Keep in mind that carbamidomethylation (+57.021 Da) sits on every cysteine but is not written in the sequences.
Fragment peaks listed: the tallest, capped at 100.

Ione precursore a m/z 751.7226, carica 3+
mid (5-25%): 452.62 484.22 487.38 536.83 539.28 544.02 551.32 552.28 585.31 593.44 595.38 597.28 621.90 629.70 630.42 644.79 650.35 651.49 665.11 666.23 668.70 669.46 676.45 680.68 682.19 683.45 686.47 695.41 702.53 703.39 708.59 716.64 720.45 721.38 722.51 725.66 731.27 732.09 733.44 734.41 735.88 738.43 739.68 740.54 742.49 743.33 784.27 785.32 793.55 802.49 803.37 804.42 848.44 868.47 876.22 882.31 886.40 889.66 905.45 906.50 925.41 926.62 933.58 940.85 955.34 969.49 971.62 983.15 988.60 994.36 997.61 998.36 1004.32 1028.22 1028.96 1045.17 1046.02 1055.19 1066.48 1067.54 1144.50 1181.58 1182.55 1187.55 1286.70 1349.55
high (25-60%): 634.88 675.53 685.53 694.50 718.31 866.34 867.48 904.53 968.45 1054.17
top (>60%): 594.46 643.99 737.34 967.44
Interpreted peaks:
487.38 y4
650.35 y5
737.34 y6
866.34 y7
967.44 y8
484.22 y8^2+
1066.48 y9
1181.58 y10
1349.55 y12
675.53 y12^2+
1028.22 y18^2+
718.31 y19^3+
904.53 b8
536.83 b10^2+
1187.55 b11
594.46 b11^2+
643.99 b12^2+
694.50 b13^2+
802.49 b15^2+
940.85 b17^2+
997.61 b18^2+
1054.17 b19^2+
785.32 b7-18
886.40 b8-18
634.88 b12-18^2+
988.60 b18-18^2+
651.49 y5 isotope
738.43 y6 isotope
867.48 y7 isotope
905.45 b8 isotope
968.45 y8 isotope
1067.54 y9 isotope
1182.55 y10 isotope
Rank 1: TPGFRPFTPADVTESYNLLK
Estimated confidence: 99%
PTMs: none | Elemental formula: C104H157N25O31 | Calculated mass: 2252.1477 Da | Error: -0.8 ppm | Intensity explained: 57% | Bond coverage: 13 of 19 | Measured neutral mass: 2252.146 Da | Residues whose order the peaks leave open: G3-T8, P9-A10

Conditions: The sample was sourced from Magallana gigas. Experimental condition: material: gill mitochondria; extract: phosphoprotein-enriched mitochondrial proteins. The protease used was trypsin. Low-resolution MS/MS; allow 0.5 m/z on fragment masses.